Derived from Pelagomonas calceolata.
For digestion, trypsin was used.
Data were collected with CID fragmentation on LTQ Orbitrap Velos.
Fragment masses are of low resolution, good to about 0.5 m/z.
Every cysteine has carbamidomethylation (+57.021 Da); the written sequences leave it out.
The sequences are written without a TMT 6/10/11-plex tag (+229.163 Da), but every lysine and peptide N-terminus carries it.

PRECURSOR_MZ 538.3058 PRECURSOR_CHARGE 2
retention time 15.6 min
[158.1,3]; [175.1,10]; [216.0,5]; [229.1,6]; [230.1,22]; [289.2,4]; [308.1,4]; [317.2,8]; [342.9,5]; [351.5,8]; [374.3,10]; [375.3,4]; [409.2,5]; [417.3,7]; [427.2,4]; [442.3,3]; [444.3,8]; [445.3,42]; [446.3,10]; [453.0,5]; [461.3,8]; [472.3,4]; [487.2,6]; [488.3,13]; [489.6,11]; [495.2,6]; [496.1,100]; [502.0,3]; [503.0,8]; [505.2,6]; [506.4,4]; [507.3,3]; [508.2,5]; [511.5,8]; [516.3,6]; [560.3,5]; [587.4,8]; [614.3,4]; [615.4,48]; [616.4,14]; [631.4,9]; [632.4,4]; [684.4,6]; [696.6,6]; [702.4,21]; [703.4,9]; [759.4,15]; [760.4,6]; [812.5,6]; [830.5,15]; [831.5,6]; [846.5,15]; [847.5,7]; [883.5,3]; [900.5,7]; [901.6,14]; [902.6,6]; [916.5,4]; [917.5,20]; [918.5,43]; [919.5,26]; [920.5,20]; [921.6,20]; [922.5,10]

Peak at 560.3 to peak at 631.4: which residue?
That is a gap of 71.1, so it matches alanine (A) (residue mass 71.0).

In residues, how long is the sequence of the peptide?
9 residues.

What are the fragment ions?
m/z 158.1: y1-NH3
m/z 175.1: y1
m/z 229.1: y2-NH3
m/z 289.2: a1
m/z 317.2: b1
m/z 374.3: y3 or b2
m/z 417.3: a3
m/z 427.2: b3-H2O
m/z 444.3: y4-NH3
m/z 445.3: b3
m/z 446.3: b3+i
m/z 461.3: y4
m/z 488.3: a4
m/z 516.3: b4
m/z 560.3: y5
m/z 587.4: a5
m/z 614.3: y6-NH3
m/z 615.4: b5
m/z 616.4: b5+i
m/z 631.4: y6
m/z 632.4: y6+i
m/z 702.4: y7 or b6
m/z 759.4: y8
m/z 760.4: y8+i
m/z 812.5: b7-H2O
m/z 830.5: b7
m/z 831.5: b7+i
m/z 883.5: b8-H2O
m/z 901.6: b8
m/z 902.6: b8+i

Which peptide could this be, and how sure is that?
1) SGAAVSQAR	high, 99%